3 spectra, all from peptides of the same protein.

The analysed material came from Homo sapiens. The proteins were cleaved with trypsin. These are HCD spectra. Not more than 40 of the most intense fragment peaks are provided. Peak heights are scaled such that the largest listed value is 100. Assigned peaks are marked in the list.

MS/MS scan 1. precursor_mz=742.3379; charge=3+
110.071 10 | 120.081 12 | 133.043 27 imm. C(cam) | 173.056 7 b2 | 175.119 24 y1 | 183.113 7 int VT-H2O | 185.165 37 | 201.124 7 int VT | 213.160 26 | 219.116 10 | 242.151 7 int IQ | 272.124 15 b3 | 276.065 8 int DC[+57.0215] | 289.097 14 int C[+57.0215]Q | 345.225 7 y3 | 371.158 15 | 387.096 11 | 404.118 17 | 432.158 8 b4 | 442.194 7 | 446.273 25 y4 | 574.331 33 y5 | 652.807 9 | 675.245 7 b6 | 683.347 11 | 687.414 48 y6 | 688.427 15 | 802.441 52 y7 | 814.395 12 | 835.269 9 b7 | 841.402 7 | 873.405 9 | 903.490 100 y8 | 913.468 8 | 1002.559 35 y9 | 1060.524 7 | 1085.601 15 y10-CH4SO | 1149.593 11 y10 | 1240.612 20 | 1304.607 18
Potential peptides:
* GDVC[+57.0215]QDC[+57.0215]IQM[+15.9949]VTDIQTAVR (prob. 0.99)

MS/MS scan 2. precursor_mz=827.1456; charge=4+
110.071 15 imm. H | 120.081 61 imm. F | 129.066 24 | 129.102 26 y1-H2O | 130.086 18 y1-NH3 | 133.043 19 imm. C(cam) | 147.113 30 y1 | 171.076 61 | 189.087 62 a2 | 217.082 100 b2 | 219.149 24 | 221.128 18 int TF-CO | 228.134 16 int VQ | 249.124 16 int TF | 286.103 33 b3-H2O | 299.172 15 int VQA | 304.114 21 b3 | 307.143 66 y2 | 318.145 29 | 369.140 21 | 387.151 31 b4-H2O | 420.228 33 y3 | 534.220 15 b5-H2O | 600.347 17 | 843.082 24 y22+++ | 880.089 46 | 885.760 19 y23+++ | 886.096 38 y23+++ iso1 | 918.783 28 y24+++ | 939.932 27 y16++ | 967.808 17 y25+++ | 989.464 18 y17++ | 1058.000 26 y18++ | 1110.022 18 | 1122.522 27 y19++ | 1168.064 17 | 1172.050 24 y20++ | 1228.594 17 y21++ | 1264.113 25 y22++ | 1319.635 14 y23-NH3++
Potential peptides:
* TN[+0.9840]STFVQALVEHVKEEC[+57.0215]DRLGPGMADIC[+57.0215]K (prob. 0.95)

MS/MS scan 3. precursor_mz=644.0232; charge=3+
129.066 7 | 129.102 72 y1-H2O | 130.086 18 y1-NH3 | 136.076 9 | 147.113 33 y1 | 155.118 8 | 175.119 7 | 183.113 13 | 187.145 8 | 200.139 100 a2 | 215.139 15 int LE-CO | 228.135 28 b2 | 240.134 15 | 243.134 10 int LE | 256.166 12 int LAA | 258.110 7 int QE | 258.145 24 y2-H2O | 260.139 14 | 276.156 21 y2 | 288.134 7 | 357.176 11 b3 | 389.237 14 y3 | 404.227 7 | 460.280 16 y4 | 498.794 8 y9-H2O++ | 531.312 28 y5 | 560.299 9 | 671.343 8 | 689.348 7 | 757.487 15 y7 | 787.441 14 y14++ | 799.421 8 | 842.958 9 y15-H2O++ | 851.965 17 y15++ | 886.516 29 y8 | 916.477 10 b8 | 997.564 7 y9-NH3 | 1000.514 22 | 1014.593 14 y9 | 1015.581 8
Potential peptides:
* NLEKN[+0.9840]STKQEILAALEK (prob. 0.85)

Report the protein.
Prosaposin (PSAP, P07602).

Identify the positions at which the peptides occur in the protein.
GDVCQDCIQMVTDIQTAVR (195-213), TNSTFVQALVEHVKEECDRLGPGMADICK (214-242), NLEKNSTKQEILAALEK (422-438).

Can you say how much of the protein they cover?
65/524 residues (12%).